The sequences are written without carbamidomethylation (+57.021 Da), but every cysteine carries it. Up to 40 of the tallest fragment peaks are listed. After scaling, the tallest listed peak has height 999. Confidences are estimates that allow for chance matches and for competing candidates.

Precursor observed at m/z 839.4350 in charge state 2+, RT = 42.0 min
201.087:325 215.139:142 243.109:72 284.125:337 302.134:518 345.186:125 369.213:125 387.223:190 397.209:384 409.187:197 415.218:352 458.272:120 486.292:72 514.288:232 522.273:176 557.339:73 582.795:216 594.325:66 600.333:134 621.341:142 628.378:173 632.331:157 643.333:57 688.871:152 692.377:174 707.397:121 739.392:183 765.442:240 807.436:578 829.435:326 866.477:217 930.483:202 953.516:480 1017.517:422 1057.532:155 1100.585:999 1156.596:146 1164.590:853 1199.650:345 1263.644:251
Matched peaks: 409.19 [y3 +SM[Oxidation]R]; 522.27 [y4 +I]; 621.34 [y5 +V]; 692.38 [y6 +A]; 829.44 [y7 +H]; 930.48 [y8 +T]; 1017.52 [y9 +S]; 1164.59 [y10 +F]; 582.80 [y10^2]; 1263.64 [y11 +V]; 632.33 [y11^2]; 688.87 [y12^2 +L]; 739.39 [y13^2 +T]; 201.09 [b2 +AE]; 302.13 [b3 +T]; 415.22 [b4 +L]; 514.29 [b5 +V]; 1057.53 [b10]; 1156.60 [b11 +V]; 345.19 [y3-64]; 458.27 [y4-64]; 557.34 [y5-64]; 628.38 [y6-64]; 765.44 [y7-64]; 953.52 [y9-64]; 1100.59 [y10-64]; 1199.65 [y11-64]; 600.33 [y11-64^2]; 707.40 [y13-64^2]; 284.13 [b3-18]; 397.21 [b4-18]; 387.22 [a4]; 486.29 [a5]; 807.44 [precursor-64^2]; 215.14 [int(TL)]
Candidate: AETLVFSTHAVISM[Oxidation]R (prob. 0.99)
Modifications: oxidation on M14 | Bond coverage: 11 of 14 | Source protein: G protein-activated inward rectifier potassium channel 2 (KCNJ6, P48051) | Location: 200-214 | Taxon: Homo sapiens | Neutral mass: 1676.855 Da

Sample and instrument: The sample was prepared from Homo sapiens. Digestion protease: trypsin. MS2 fragmentation method: HCD.